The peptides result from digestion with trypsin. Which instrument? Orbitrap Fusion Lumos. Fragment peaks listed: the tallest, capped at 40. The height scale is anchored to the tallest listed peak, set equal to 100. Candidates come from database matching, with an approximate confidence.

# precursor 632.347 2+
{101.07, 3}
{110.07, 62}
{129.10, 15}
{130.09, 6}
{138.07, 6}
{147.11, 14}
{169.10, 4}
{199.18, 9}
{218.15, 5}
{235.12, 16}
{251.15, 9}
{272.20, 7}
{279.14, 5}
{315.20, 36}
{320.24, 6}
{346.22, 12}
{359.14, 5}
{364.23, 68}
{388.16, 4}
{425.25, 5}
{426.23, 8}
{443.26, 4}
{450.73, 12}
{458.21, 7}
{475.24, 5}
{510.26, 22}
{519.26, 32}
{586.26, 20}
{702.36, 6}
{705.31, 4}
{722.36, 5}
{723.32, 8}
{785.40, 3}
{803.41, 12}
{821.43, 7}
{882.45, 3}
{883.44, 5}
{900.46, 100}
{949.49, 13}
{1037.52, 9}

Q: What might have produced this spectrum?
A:
  ILHPTC(+57.02)VQPAK - secure

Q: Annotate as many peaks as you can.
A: 101.07 is immonium Q, 110.07 is immonium H, 129.10 is y1-H2O, 130.09 is y1-NH3, 147.11 is y1, 169.10 is internal PA, 199.18 is a2, 218.15 is y2, 235.12 is internal HP, 251.15 is internal LH, 315.20 is y3, 346.22 is b3-H2O, 359.14 is internal PTC(+57.02), 364.23 is b3, 388.16 is internal C(+57.02)VQ, 425.25 is y4-H2O, 426.23 is y4-NH3, 443.26 is y4, 450.73 is y8^2+, 458.21 is internal PTC(+57.02)V, 510.26 is y9-H2O^2+, 519.26 is y9^2+, 586.26 is internal PTC(+57.02)VQ, 702.36 is y6, 722.36 is b6, 785.40 is y7-H2O, 803.41 is y7, 821.43 is b7, 882.45 is y8-H2O, 883.44 is y8-NH3, 900.46 is y8, 949.49 is b8, 1037.52 is y9

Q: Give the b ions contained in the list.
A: b3, b6, b7 and b8.

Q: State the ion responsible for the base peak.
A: The ion y8 gives the peak at m/z 900.46; it corresponds to the last 8 residues (PTCVQPAK), charge 1+.